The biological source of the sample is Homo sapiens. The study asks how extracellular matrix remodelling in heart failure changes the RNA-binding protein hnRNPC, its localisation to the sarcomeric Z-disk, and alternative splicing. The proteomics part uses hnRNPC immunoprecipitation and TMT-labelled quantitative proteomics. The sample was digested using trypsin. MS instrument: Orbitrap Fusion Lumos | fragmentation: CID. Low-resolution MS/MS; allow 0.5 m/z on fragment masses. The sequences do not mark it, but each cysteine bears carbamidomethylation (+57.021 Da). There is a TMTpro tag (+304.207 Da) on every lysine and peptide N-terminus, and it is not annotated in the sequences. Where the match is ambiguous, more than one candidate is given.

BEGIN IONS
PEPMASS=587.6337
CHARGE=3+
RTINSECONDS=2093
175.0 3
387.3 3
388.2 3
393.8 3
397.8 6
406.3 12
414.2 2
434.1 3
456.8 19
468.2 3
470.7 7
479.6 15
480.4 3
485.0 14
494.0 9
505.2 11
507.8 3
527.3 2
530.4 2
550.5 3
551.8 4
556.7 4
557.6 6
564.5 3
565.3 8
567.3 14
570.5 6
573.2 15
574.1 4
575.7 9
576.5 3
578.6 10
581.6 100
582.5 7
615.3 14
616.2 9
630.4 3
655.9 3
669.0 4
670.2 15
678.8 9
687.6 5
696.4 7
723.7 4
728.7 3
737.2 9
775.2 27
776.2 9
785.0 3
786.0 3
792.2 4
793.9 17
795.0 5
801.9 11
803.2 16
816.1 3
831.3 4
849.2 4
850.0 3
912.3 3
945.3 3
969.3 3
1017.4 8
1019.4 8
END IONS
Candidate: TP(ox)LCGHCNNVIR
Posterior probability: 0.70
Could also be: something unlisted (0.30)
Observed mass: 1759.879 Da
Ion assignments:
y1: 175.0
y3: 387.3
y6 2+: 388.2
b1: 406.3
y7 2+: 456.8
b6-H2O 2+ or y8 2+: 485.0
b6 2+: 494.0
precursor-H2O 3+: 581.6
y5: 615.3
y11 2+ or b9-H2O 2+: 678.8
b10 2+: 737.2
y6: 775.2
y6 iso1: 776.2
b4: 792.2
b11 2+: 793.9
y7: 912.3
y8: 969.3